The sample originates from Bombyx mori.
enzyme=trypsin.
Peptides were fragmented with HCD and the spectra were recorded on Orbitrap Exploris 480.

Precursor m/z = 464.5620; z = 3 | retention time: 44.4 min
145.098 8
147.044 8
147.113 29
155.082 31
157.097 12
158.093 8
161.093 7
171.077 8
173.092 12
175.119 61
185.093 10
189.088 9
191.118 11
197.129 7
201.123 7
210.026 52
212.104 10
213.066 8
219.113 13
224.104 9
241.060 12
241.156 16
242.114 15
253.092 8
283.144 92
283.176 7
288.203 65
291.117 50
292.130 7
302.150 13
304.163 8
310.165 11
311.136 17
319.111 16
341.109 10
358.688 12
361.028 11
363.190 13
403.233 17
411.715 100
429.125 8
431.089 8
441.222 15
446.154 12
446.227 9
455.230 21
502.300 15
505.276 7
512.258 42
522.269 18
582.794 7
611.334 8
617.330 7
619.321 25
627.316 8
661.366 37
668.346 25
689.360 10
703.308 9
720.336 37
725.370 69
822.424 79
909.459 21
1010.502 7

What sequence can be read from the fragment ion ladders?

Precursor: m/z 464.5620; charge: 3+; neutral mass: 1390.664 Da.

y ladder, starting at 19.018 for water plus a proton, read from the C-terminus:
y1 175.119: +156.101 = R
y2 304.163: +129.044 = E
y3 441.222: +137.059 = H
y4 512.258: +71.036 = A
y5 611.334: +99.076 = V
y6 668.346: +57.012 = G
y7 725.370: +57.024 = G
y8 822.424: +97.054 = P
y9 909.459: +87.035 = S
y10 1010.502: +101.043 = T
Step from the final y ion to the whole peptide (MH+): 381.17 = a gap that this step does not resolve

That gives [381.17 Da]TSPGGVAHER; these steps do not settle the rest.

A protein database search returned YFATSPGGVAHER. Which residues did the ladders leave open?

381.17 Da is YFA, whose residues add up to 381.169.
The peptide's calculated mass is 1390.663 Da.

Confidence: near certain, 99%
Fragment ions:
- 411.715: y8^2+
- 283.144: a2
- 822.424: y8
- 725.370: y7
- 175.119: y1
- 512.258: y4
- 155.082: int(PG)
- 668.346: y6
- 909.459: y9
- 455.230: y9^2+
- 311.136: b2
- 441.222: y3
- 242.114: int(SPG)
- 219.113: int(FA)
- 363.190: y7^2+
- 173.092: int(AT)
- 157.097: int(GV)
- 191.118: int(FA-CO)
- 185.093: int(SP)
- 212.104: int(PGG)
- 446.227: y9-H2O^2+
- 189.088: int(TS)
- 224.104: int(SPG-H2O)
- 611.334: y5
- 158.093: y1-NH3
- 145.098: int(AT-CO)
- 171.077: int(TS-H2O)
- 304.163: y2
- 1010.502: y10
- 161.093: int(TS-CO)